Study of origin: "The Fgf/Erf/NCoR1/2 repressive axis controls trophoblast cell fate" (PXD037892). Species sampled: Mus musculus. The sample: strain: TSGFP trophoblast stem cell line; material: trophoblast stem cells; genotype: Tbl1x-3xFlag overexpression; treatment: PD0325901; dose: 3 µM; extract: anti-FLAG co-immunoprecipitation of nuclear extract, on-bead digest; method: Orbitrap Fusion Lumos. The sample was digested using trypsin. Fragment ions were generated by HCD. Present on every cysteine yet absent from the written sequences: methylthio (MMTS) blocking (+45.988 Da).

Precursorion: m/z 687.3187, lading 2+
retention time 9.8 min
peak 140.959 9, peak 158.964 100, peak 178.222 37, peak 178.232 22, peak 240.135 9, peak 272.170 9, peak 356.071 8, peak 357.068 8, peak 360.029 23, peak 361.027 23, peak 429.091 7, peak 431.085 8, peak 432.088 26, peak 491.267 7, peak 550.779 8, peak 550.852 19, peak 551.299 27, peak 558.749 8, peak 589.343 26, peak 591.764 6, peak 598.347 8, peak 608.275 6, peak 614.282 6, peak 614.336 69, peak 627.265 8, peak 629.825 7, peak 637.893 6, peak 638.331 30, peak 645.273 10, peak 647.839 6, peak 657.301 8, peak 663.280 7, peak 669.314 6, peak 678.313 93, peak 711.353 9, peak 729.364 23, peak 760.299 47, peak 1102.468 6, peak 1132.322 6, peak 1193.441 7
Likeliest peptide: KEEEEN[Deamidated]GERPR
Posterior probability: 55%
Marked peaks: 240.135 (b2-H2O), 272.170 (y2), 558.749 (y9(2+)), 614.336 (y5), 627.265 (b5-H2O), 645.273 (b5), 678.313 (prec-H2O(2+)), 711.353 (y6-H2O), 729.364 (y6), 760.299 (b6), 1102.468 (b9)